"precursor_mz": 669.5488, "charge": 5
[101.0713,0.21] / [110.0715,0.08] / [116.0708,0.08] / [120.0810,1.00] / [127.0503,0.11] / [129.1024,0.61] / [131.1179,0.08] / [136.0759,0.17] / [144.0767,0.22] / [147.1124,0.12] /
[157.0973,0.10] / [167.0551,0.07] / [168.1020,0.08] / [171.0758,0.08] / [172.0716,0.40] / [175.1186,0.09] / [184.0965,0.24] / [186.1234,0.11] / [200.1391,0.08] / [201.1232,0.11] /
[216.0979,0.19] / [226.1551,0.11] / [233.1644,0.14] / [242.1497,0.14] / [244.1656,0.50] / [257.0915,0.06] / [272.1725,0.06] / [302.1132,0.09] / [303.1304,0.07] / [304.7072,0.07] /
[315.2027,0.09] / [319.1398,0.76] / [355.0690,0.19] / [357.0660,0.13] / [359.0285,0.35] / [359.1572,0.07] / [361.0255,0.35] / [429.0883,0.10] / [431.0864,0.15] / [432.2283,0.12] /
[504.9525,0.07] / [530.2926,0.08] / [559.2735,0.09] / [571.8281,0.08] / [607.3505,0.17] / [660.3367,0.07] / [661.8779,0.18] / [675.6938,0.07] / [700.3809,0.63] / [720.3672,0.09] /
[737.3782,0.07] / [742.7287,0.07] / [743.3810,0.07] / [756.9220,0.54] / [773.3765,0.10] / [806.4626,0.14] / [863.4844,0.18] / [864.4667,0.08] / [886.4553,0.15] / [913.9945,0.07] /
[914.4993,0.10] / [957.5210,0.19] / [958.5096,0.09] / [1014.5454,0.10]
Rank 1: NGFIQSLKDDPSQSTNVLGEAKKLNESQAPK
Estimated confidence: confident
Modifications: none | Elemental formula: C143H235N41O51 | Cleavages seen: 19 of 30 | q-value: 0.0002 | Source protein: Immunoglobulin G-binding protein A (spa, P38507) | Residues: 123-153 | Taxon: Staphylococcus aureus | Residues the ladder does not order: N1-G2, Q5-D10, P11-Q13, G19-E20, N25-E26, S27-Q28
Peak labels: Imm-Q (101.0713), Imm-F (120.0810), y1-H2O (129.1024), a2 (144.0767), y1 (147.1124), b2 (172.0716), internal AK (200.1391), internal SL (201.1232), internal QS (216.0979), y2-H2O (226.1551), internal IQ (242.1497), y2 (244.1656), b3-NH3 (302.1132), internal SQS (303.1304), y3 (315.2027), b3 (319.1398), internal KDD (359.1572), b4 (432.2283), y14³⁺ (504.9525), y5 (530.2926), y10²⁺ (571.8281), y11²⁺ (607.3505), y13²⁺ (700.3809), y21³⁺ (742.7287), b7-NH3 (743.3810), y14²⁺ (756.9220), y7 (773.3765), y15²⁺ (806.4626), y16²⁺ (863.4844), y8 (886.4553), y17²⁺ (913.9945), y17²⁺ iso1 (914.4993), y18²⁺ (957.5210), y9 (1014.5454)

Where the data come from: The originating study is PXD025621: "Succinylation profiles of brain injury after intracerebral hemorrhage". Organism of origin: Mus musculus. The study asks how lysine succinylation of brain proteins changes after intracerebral hemorrhage in mice. Hemorrhage was induced by collagenase injection into the left striatum, with saline-injected sham controls. Brain tissue was taken 3 days later for label-free quantitative succinylproteomics, with three biological replicates per group. Conditions of this sample: strain: C57BL/6; material: brain tissue; treatment: sham (saline injection); time: 3 days after surgery; extract: succinyllysine-enriched peptides. The peptides come from proteins digested with trypsin. Peptides were fragmented with HCD and the spectra were recorded on Q Exactive HF.